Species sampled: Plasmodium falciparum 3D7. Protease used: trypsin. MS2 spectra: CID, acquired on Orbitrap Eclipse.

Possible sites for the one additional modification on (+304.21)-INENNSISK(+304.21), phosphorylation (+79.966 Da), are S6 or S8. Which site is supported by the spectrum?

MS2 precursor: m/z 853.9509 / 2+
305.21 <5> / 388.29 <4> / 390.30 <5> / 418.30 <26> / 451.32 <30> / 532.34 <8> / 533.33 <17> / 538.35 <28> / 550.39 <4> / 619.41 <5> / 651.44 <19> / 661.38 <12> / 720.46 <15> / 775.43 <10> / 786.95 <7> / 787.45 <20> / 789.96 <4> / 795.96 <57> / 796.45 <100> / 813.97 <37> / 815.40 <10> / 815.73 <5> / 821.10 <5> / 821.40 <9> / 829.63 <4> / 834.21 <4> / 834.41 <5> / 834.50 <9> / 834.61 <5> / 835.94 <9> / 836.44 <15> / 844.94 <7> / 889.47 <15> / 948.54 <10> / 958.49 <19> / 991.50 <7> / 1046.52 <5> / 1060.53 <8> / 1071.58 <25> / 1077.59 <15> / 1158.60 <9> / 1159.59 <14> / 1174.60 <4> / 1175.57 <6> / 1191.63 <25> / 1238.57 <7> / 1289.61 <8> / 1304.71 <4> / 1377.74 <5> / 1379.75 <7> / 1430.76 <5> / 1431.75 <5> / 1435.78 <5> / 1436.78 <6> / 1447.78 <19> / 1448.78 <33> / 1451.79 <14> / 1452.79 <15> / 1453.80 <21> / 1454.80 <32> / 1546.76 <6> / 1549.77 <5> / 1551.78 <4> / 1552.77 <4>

Checked against y2 at 538.35 and y3 at 651.44: S6 fits, no fit for S8. The modified residue is S6: (+304.21)-INENNS(+79.97)ISK(+304.21).

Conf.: 99%
Matched peaks:
y1: 451.32
y2: 538.35
y3: 651.44
y6: 1046.52
y7: 1175.57
y8: 1289.61
b1: 418.30
b2: 532.34
b3: 661.38
b4: 775.43
b5: 889.47
y4-H3PO4: 720.46
y5-H3PO4: 834.50
y6-H3PO4: 948.54
y7-H3PO4: 1077.59
y8-H3PO4: 1191.63
b6-H3PO4: 958.49
b7-H3PO4: 1071.58
b8-H3PO4: 1158.60
b8-H2O: 1238.57
a1: 390.30
precursor-H2O²⁺: 844.94
intact tag: 305.21